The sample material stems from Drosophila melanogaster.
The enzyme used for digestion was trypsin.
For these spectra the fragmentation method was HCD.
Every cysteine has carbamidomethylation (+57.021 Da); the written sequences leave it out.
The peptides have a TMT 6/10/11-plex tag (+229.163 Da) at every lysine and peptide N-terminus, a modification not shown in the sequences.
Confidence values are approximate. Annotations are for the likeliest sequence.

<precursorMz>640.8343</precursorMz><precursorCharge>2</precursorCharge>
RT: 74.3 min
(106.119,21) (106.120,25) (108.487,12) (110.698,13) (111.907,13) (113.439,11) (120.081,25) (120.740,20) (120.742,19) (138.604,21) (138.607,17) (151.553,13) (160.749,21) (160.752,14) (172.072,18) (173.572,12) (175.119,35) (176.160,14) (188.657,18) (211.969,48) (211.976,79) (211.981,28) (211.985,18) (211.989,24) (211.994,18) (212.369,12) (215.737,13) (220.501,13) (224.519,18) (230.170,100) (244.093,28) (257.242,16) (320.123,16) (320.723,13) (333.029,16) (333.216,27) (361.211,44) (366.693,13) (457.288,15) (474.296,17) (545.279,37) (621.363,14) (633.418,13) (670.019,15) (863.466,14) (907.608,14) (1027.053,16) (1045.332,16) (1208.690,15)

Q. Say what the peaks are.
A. 175.119 -> y1+ +R, 545.279 -> y6+, 361.211 -> b1+ +M, 474.296 -> b2+ +L, 621.363 -> b3+ +F, 333.216 -> a1+, 120.081 -> imm F, 230.170 -> whole tag

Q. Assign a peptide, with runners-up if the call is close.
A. MLFDGAAGNR 0.98

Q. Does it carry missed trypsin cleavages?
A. There are none.

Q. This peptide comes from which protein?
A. Uncharacterized protein, isoform B (Dmel\CG13373, A8JUS8), residues 54 to 63.

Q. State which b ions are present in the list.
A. b1, b2 and b3.